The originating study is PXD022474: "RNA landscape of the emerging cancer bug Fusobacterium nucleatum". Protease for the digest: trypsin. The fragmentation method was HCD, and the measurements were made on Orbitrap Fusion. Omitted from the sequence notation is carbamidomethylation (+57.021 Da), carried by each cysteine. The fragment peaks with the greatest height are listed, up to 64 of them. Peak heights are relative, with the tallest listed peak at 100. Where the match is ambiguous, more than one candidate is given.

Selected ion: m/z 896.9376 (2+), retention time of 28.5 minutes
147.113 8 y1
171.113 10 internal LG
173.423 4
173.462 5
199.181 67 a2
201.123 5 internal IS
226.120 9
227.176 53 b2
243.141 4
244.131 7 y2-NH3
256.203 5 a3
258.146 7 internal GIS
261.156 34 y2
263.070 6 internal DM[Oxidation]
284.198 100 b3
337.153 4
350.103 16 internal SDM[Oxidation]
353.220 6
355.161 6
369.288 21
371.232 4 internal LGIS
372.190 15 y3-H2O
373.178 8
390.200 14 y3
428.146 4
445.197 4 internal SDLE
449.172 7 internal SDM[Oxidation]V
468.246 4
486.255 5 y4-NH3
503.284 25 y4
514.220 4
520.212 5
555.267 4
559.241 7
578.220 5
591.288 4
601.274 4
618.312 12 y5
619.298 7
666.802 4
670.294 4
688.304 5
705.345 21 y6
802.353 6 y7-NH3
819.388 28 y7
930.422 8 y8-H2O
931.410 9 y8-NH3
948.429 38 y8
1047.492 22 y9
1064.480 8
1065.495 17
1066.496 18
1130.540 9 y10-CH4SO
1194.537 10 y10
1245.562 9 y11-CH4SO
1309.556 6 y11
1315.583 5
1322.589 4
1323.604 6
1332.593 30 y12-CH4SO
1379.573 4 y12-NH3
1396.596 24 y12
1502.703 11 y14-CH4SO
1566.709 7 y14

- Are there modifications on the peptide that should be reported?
  Yes: oxidation on M7.

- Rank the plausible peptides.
  ILGISDM[Oxidation]VENSDLENK
Certainty: very strong, 99%